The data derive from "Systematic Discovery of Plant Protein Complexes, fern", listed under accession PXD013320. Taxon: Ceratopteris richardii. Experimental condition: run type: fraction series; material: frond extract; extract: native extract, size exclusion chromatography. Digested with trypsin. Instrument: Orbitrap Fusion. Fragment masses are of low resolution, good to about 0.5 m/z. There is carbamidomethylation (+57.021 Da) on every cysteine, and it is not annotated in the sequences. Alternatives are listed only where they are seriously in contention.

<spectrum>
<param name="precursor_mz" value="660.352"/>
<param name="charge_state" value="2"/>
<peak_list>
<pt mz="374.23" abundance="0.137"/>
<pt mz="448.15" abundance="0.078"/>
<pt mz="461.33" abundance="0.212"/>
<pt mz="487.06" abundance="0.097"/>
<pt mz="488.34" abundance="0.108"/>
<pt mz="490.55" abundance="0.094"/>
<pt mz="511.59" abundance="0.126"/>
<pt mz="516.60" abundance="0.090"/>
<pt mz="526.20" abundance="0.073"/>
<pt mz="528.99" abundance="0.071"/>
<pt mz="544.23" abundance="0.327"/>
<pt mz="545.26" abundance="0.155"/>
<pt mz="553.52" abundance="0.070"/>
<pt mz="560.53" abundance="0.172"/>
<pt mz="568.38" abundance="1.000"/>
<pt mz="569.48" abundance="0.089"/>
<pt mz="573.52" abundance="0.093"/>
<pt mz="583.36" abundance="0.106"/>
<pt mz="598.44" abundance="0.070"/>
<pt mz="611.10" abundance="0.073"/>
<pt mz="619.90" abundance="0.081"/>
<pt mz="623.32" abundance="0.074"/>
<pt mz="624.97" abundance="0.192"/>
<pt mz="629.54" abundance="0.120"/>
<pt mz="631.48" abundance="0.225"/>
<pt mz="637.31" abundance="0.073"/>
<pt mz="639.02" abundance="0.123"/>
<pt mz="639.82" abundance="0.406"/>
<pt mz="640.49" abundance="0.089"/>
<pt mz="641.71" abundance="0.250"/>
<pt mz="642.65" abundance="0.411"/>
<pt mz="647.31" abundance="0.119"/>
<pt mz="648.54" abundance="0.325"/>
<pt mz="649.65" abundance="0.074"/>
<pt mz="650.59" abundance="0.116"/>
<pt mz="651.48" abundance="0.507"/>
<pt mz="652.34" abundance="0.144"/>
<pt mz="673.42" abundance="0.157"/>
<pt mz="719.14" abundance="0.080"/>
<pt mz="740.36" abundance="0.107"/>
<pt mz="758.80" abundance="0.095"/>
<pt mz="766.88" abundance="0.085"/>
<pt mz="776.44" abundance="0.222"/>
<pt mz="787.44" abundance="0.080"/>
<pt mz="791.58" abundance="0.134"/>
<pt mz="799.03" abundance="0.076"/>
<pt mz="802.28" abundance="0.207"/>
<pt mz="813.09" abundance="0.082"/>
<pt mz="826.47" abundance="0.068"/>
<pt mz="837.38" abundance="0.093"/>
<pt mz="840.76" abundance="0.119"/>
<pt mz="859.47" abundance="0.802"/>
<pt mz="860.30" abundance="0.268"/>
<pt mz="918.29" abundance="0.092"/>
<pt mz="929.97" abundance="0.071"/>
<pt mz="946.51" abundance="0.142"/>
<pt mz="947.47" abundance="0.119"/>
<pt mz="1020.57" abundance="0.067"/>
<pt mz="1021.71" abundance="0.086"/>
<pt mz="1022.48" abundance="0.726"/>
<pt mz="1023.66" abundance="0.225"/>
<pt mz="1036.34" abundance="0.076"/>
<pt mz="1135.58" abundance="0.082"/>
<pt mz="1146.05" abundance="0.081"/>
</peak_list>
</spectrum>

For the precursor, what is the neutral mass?
Neutral mass = 2 × (m/z − 1.00728) = 1318.689 Da.

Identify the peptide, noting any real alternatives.
  ALLYGEEGLQAR	99%

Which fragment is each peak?
568.38: y10²⁺
859.47: y8
1022.48: y9
651.48: p-H2O²⁺
544.23: y5
860.30: y8 M+1
1023.66: y9 M+1
776.44: b7
461.33: b4
802.28: y7
624.97: y11²⁺
673.42: y6
545.26: y5 M+1
946.51: b9
374.23: y3
647.31: b6
1135.58: y10

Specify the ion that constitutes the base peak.
The peak at m/z 568.38 is the ion y10²⁺, which here means the last 10 residues (LYGEEGLQAR), charge 2+.